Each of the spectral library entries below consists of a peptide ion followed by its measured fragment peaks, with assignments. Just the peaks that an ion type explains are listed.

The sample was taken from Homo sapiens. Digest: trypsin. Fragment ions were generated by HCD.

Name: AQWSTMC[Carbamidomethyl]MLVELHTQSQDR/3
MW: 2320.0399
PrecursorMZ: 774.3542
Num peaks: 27
175.119 34 y1
183.076 57 b2-NH3
200.103 100 b2
217.136 10 internal-ML-CO
245.131 13 internal-ML
292.078 15 internal-MC[Carbamidomethyl]
342.201 13 internal-LVE
386.181 13 b3
505.234 20 y4
606.803 12 y10++
633.294 18 y5
734.344 53 y6
808.879 24 y13++
809.378 32 y13++ 13C
871.398 73 y7
874.402 18 y14++
924.927 27 y15++
959.937 10 y16-NH3++
968.438 42 y16++
984.481 44 y8
1061.475 38 y17++
1095.513 11 y9-H2O
1113.527 72 y9
1212.598 55 y10
1325.686 31 y11
1456.708 19 y12
1616.749 11 y13
Posterior probability: 99%

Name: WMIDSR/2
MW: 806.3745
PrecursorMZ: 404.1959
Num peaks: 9
159.093 28 W immonium
175.120 3 y1
245.126 3 y2-NH3
262.152 100 y2
290.133 9 a2
318.126 2 b2
377.179 11 y3
490.261 21 y4
621.307 24 y5
Posterior probability: 99%

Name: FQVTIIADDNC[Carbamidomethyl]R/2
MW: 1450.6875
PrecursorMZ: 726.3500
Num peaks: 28
120.081 53 F immonium
158.092 5 y1-NH3
173.128 6 internal-VT-CO
175.119 26 y1
183.113 5 internal-VT-H2O
200.139 3 internal-QV-CO
201.123 5 internal-VT
228.134 8 internal-QV
248.139 5 a2
259.108 18 b2-NH3
276.134 100 b2
296.196 8 internal-VTI-H2O
314.207 4 internal-VTI
318.124 4 y2-NH3
335.149 4 y2
375.203 13 b3
432.166 4 y3-NH3
449.192 32 y3
458.239 15 b4-H2O
476.250 6 b4
564.219 26 y4
679.247 14 y5
750.282 47 y6
863.367 72 y7
976.452 30 y8
1077.500 66 y9
1176.568 54 y10
1287.603 6 y11-NH3
Posterior probability: 99%